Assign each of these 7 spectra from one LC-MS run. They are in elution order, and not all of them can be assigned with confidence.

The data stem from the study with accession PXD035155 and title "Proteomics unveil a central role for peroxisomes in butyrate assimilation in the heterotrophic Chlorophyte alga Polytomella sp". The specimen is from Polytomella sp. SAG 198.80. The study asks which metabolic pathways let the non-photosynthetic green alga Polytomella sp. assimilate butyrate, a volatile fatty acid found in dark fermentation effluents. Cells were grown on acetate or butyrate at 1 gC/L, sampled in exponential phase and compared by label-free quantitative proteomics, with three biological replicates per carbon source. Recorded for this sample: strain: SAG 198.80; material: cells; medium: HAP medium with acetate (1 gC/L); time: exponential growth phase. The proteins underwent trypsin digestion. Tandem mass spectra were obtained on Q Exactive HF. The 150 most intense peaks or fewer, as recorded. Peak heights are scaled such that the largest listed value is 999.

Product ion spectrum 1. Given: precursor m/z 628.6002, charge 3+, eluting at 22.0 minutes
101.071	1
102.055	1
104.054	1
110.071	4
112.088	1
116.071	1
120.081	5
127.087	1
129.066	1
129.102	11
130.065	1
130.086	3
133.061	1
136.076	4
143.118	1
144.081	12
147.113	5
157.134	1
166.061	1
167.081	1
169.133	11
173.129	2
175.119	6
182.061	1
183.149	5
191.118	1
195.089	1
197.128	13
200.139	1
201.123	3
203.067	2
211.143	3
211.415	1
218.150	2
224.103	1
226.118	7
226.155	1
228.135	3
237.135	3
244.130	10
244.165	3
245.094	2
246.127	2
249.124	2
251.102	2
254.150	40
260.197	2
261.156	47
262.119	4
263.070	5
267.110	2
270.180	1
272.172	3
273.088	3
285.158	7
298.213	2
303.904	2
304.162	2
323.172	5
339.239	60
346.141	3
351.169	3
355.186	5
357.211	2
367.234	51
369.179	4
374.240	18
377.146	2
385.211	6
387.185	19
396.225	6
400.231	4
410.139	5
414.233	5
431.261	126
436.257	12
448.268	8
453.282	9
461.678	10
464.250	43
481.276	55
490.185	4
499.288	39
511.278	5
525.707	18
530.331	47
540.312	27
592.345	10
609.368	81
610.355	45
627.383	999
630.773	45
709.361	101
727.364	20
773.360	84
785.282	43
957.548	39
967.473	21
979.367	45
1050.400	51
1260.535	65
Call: M(ox)DFNVPIAGHGDC(cam)YDR at M+1
Confidence: 0.95
Elemental formula: C79H115N23O27S2
Calculated monoisotopic mass: 1881.7774 Da
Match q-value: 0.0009
Protein: NADH dehydrogenase subunit 7 (PPAR00522_LOCUS17331, A0A7S0VKR5)
Observed mass: 1882.779 Da (M+1 peak)
Residues the ladder does not order: M1-D2, N4-V5, P6-I7, G11-D15
Assigned peaks: y1 at 175.119, y6 at 785.282, y7^2+ at 461.678, y8 at 979.367, y8^2+ at 490.185, y9 at 1050.400, y9^2+ at 525.707, y11 at 1260.535, y11^2+ at 630.773, b2 at 263.070, b3 at 410.139, b3-CH4SO at 346.141, int(DFN) at 377.146, imm. M at 104.054, imm. H at 110.071, imm. R-NH3 at 112.088, imm. F at 120.081, imm. Y at 136.076

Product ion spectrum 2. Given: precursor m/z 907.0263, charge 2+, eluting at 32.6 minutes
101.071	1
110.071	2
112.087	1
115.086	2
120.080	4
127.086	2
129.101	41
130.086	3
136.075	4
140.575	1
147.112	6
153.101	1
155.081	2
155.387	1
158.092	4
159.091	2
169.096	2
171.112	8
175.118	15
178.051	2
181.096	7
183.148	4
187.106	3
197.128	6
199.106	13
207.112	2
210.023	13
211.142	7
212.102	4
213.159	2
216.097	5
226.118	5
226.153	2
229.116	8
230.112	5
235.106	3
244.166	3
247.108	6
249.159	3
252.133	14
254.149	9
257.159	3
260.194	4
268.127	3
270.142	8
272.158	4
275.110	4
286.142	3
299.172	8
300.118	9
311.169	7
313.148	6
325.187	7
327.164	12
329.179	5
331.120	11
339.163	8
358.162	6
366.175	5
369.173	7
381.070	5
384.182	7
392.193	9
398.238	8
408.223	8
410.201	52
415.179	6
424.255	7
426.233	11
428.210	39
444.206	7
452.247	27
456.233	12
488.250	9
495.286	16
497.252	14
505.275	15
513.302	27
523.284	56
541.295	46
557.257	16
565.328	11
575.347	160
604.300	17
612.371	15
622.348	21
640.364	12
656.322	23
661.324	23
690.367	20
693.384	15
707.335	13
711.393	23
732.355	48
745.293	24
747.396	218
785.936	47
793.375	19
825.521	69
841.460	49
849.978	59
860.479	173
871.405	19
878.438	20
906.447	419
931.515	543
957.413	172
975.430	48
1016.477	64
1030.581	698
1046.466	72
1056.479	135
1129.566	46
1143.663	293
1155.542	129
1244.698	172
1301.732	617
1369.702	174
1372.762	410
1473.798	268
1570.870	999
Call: IKPTAGTIVAIGDISTVR at M+1
Confidence: 0.99
Elemental formula: C80H142N22O25
Calculated monoisotopic mass: 1811.0516 Da
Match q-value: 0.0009
Observed mass: 1812.038 Da (M+1 peak)
Residues the ladder does not order: I14-V17
Assigned peaks: y1 at 175.118, y5 at 575.347, y6 at 690.367, y7 at 747.396, y8 at 860.479, y9 at 931.515, y10 at 1030.581, y11 at 1143.663, y12 at 1244.698, y13 at 1301.732, y14 at 1372.762, y15 at 1473.798, y16 at 1570.870, y16^2+ at 785.936, y17^2+ at 849.978, y1-NH3 at 158.092, y2-NH3 at 257.159, y17-NH3^2+ at 841.460, int(VA) at 171.112, int(PT-H2O) at 181.096, int(PT) at 199.106, int(TAG-H2O) at 212.102, int(IV) at 213.159, int(KP) at 226.153, int(DI) at 229.116, int(TAG) at 230.112, int(PTA-H2O) at 252.133, int(GTI-H2O) at 254.149, int(PTA) at 270.142, int(GTI) at 272.158, int(PTAG) at 327.164, int(KPTA) at 398.238, int(PTAGT) at 428.210, int(PTAGTI) at 541.295, imm. R-NH3 at 112.087

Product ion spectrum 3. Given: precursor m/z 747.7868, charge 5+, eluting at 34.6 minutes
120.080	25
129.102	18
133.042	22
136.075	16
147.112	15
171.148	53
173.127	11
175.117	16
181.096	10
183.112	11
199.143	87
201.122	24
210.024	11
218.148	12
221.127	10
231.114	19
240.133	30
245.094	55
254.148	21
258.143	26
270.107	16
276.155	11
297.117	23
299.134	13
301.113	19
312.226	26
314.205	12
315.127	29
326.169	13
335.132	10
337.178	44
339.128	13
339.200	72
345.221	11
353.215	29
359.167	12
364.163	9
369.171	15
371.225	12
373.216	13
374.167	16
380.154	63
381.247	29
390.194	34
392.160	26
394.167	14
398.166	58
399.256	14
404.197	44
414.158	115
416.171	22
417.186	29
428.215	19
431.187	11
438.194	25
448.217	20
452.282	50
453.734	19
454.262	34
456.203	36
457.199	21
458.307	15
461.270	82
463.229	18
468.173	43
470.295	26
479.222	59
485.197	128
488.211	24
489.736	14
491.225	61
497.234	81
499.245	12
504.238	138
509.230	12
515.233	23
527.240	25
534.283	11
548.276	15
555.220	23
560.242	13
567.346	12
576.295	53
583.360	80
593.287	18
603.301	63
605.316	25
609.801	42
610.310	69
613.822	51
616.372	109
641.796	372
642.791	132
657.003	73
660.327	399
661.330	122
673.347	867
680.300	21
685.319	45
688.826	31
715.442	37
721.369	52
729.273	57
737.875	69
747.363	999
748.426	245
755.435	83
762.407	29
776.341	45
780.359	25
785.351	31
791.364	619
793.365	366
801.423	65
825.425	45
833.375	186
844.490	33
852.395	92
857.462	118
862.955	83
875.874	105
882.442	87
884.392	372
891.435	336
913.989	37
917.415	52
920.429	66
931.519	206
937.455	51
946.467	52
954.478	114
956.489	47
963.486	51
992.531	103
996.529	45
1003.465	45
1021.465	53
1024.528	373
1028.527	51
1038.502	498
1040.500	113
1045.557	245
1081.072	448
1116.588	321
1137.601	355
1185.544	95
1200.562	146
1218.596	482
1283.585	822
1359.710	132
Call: EGQTVILPVEKPIKPEGHLQM(ox)LYGNLC(cam)PDGSVAK at M+1
Confidence: 0.35
Lower-ranked matches: EGQTVILPVEKPIKPEGHLQM(ox)LYGN(deam)LC(cam)PDGSVAK (confidence 0.20); EGQTVILPVEKPIKPEGHLQ(deam)M(ox)LYGNLC(cam)PDGSVAK (confidence 0.05)
A deamidated peptide is hard to tell from a heavier isotope of the unmodified one.
Observed mass: 3733.898 Da (M+1 peak)
Assigned peaks (best match): y1 at 147.112, y2 at 218.148, y5 at 461.270, y6 at 576.295, y7 at 673.347, y7^2+ at 337.178, y8 at 833.375, y8^2+ at 417.186, y9 at 946.467, y16^2+ at 891.435, b3 at 315.127, b4 at 416.171, y1-H2O at 129.102, y2-NH3 at 201.122, y13-NH3^2+ at 688.826, b3-H2O at 297.117, b4-H2O at 398.166, b5-H2O at 497.234, b6-H2O at 610.310, imm. C(cam) at 133.042, imm. Y at 136.075

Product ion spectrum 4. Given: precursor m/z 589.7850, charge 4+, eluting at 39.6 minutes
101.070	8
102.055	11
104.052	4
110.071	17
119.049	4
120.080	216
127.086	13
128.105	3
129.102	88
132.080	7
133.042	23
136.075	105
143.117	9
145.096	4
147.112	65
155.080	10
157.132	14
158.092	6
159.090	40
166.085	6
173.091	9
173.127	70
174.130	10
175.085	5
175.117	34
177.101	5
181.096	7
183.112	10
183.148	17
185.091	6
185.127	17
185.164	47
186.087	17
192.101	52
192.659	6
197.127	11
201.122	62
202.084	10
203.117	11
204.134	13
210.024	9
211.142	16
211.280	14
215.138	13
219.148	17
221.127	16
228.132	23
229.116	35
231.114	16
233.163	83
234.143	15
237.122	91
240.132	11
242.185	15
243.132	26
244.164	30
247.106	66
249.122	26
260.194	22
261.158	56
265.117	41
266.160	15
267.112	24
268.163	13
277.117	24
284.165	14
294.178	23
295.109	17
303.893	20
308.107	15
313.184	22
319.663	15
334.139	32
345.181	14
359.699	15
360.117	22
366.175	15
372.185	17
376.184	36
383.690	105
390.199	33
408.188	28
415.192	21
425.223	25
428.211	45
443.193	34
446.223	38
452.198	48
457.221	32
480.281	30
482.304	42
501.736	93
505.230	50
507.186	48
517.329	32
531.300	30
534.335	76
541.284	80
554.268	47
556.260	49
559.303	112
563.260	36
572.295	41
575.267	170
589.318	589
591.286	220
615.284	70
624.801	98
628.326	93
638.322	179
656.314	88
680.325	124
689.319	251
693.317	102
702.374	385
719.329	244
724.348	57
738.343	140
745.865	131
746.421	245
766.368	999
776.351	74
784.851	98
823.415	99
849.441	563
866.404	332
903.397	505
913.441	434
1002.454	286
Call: KTDTLC(cam)FIEVFVHKDDC(pam)SK
Confidence: 0.85
Elemental formula: C103H162N26O33S2
Calculated monoisotopic mass: 2355.1239 Da
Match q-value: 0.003
Protein: pyruvate decarboxylase (PPAR00522_LOCUS19080, A0A7S0VED7)
Observed mass: 2355.111 Da
Residues the ladder does not order: K1-D3, H13-D16
Assigned peaks: y1 at 147.112, y2 at 234.143, y3 at 408.188, y7 at 903.397, y7^2+ at 452.198, y8 at 1002.454, y8^2+ at 501.736, y9^2+ at 575.267, y10^2+ at 624.801, y11^2+ at 689.319, y12^2+ at 745.865, b3 at 345.181, b3^2+ at 173.091, b4 at 446.223, b5 at 559.303, b6 at 719.329, b7 at 866.404, y1-H2O at 129.102, y7-H2O^2+ at 443.193, y11-H2O^2+ at 680.325, b4-H2O at 428.211, b5-H2O at 541.284, int(EVF) at 376.184, int(FIE) at 390.199, imm. E at 102.055, imm. H at 110.071, imm. F at 120.080, imm. C(cam) at 133.042

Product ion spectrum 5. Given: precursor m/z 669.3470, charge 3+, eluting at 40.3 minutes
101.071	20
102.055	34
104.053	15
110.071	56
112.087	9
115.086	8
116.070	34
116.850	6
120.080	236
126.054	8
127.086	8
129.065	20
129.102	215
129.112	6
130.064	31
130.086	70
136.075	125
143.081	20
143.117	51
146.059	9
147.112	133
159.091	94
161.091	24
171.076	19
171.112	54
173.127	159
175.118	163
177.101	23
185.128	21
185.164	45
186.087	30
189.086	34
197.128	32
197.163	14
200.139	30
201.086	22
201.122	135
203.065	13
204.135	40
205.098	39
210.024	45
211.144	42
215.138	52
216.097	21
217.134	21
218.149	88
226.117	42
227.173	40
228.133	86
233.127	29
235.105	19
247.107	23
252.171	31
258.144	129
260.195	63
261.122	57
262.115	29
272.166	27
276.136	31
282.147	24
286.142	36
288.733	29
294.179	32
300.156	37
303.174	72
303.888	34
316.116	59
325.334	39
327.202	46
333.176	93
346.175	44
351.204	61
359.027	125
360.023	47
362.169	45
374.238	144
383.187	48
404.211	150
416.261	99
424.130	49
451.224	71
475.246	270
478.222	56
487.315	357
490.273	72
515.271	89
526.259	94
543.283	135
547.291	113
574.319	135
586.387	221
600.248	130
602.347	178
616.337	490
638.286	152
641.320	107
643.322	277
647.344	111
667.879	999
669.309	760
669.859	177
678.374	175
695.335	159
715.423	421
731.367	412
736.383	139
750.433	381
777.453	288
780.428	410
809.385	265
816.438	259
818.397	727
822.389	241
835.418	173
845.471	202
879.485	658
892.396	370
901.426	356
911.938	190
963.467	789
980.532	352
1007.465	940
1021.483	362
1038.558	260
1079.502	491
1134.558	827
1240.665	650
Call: IGAIHSVVFGGFSDEALAGR at M+3
Confidence: 0.99
Elemental formula: C90H139N25O27
Calculated monoisotopic mass: 2002.0272 Da
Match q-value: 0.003
Observed mass: 2005.019 Da (M+3 peak)
Residues the ladder does not order: I1-G2, A3-V8, E15-A16, A18-G19
Assigned peaks: y1 at 175.118, y3 at 303.174, y4 at 416.261, y6 at 616.337, y7 at 731.367, y8 at 818.397, y11 at 1079.502, b2 at 171.112, b8 at 777.453, b11 at 1038.558, y6-NH3^2+ at 300.156, a2 at 143.117, imm. E at 102.055, imm. H at 110.071, imm. R-NH3 at 112.087, imm. F at 120.080, imm. R at 129.112

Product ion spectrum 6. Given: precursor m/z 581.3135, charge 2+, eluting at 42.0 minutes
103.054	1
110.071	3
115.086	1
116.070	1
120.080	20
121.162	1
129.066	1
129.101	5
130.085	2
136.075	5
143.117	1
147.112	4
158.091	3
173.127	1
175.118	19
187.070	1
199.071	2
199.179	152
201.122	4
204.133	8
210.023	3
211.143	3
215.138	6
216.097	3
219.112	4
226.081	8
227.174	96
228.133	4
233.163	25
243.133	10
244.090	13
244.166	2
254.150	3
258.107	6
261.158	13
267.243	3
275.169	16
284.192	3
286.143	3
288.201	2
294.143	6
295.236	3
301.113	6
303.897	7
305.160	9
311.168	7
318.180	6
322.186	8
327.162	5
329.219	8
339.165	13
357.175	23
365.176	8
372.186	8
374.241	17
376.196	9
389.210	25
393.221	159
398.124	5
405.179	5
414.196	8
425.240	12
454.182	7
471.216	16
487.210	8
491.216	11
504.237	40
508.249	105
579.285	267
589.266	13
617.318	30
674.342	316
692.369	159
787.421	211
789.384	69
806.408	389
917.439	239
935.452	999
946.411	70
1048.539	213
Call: LLENLADAFR
Confidence: 0.75
Observed mass: 1160.612 Da
Assigned peaks: y1 at 175.118, y2 at 322.186, y3 at 393.221, y4 at 508.249, y5 at 579.285, y6 at 692.369, y7 at 806.408, y8 at 935.452, y9 at 1048.539, b2 at 227.174, y1-NH3 at 158.091, y2-NH3 at 305.160, y3-NH3 at 376.196, y4-NH3 at 491.216, y7-NH3 at 789.384, y8-H2O at 917.439, a2 at 199.179, int(AD) at 187.070, int(LE-CO) at 215.138, int(EN-CO) at 216.097, int(AF) at 219.112, int(EN-H2O) at 226.081, int(NL) at 228.133, int(LE) at 243.133, int(EN) at 244.090, int(ADA) at 258.107, int(LEN-H2O) at 339.165, int(LEN) at 357.175, int(NLAD) at 414.196, imm. F at 120.080

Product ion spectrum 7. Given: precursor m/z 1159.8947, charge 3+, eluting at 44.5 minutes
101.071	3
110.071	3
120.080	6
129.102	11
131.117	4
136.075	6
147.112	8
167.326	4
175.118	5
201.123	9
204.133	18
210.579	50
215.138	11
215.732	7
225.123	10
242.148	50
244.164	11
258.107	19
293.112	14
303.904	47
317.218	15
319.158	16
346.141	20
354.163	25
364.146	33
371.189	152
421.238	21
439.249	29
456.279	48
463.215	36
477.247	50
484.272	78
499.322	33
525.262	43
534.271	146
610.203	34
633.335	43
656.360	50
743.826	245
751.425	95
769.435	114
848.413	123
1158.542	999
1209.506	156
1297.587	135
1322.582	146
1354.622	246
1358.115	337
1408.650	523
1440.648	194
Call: IQELLTAIISAPNARDEDN(deam)EM(ox)ATDNTVGC(cam)LGK at M+1
Confidence: 0.30
Lower-ranked matches: IQELLTAIISAPN(deam)ARDEDNEM(ox)ATDNTVGC(cam)LGK at M+1 (confidence 0.25); IQELLTAIISAPNARDEDNEM(ox)ATDNTVGC(cam)LGK at M+2 (confidence 0.25)
A deamidated peptide is hard to tell from a heavier isotope of the unmodified one.
Protein: TOG domain-containing protein (PPAR00522_LOCUS16125, A0A7S0VCH6)
Observed mass: 3476.662 Da (M+1 peak)
Assigned peaks (best match): y1 at 147.112, y2 at 204.133, y3 at 317.218, y4 at 477.247, y5 at 534.271, y6 at 633.335, y8 at 848.413, y25^2+ at 1354.622, y27^2+ at 1440.648, b2 at 242.148, b3 at 371.189, b4 at 484.272, b7 at 769.435, y1-H2O at 129.102, y27-CH4SO^2+ at 1408.650, b2-NH3 at 225.123, b3-NH3 at 354.163, b7-H2O at 751.425, a4 at 456.279, imm. Q at 101.071